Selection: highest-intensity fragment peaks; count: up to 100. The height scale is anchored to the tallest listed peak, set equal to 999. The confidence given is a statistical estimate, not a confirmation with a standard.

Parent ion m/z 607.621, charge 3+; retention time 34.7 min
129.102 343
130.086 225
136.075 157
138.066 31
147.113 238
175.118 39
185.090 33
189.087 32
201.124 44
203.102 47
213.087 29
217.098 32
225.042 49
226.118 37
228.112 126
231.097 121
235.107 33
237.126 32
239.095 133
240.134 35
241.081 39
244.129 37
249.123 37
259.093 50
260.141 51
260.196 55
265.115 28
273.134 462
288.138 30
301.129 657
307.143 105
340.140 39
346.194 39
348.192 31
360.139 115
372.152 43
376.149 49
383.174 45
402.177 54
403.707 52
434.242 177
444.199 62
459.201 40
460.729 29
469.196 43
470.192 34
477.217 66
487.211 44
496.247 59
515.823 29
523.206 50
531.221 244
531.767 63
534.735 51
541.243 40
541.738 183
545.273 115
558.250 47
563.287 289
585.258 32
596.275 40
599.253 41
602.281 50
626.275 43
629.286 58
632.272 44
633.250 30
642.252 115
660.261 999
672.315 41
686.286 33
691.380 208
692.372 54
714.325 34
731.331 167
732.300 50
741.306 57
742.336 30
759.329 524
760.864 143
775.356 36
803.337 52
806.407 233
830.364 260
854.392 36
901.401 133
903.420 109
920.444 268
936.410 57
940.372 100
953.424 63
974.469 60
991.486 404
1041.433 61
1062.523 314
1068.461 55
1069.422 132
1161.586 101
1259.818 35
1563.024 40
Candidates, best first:
1) HYTEEVAANDKEC[Propionamide]IK 90%
Calculated mass: 1819.8411 Da
Intensity explained: 73%
Protein: Proteasome subunit alpha type (MEDL_61506, A0A8S3UW39)
Location: 89-103
Precursor neutral mass: 1819.841 Da
Order not shown by the fragments: H1-Y2
Peak identities: y1-H2O at 129.102, y1-NH3 at 130.086, immonium Y at 136.075, y1 at 147.113, internal-TE-CO at 203.102, internal-TE-H2O at 213.087, internal-TE at 231.097, internal-EE-H2O at 241.081, internal-DK at 244.129, internal-EE at 259.093, internal-C[Propionamide]I-CO at 260.141, y2 at 260.196, a2 at 273.134, internal-C[Propionamide]I at 288.138, b2 at 301.129, y5++ at 346.194, internal-TEE at 360.139, internal-AAND at 372.152, b3 at 402.177, y6++ at 403.707, y3 at 434.242, y7++ at 460.729, internal-NDKE at 487.211, y8++ at 496.247, internal-YTEE at 523.206, b4 at 531.221, y9++ at 531.767, y4-H2O at 545.273, y4 at 563.287, b5-H2O at 642.252, b5 at 660.261, y5 at 691.380, a6 at 731.331, b6 at 759.329, y13++ at 760.864, y6 at 806.407, b7 at 830.364, b8 at 901.401, y7-NH3 at 903.420, y7 at 920.444, y8 at 991.486, y9 at 1062.523, y10 at 1161.586

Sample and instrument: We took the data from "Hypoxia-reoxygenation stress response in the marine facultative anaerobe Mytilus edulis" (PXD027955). The origin of the sample is Mytilus edulis. For digestion, trypsin was used. Mass spectrometer: Q Exactive.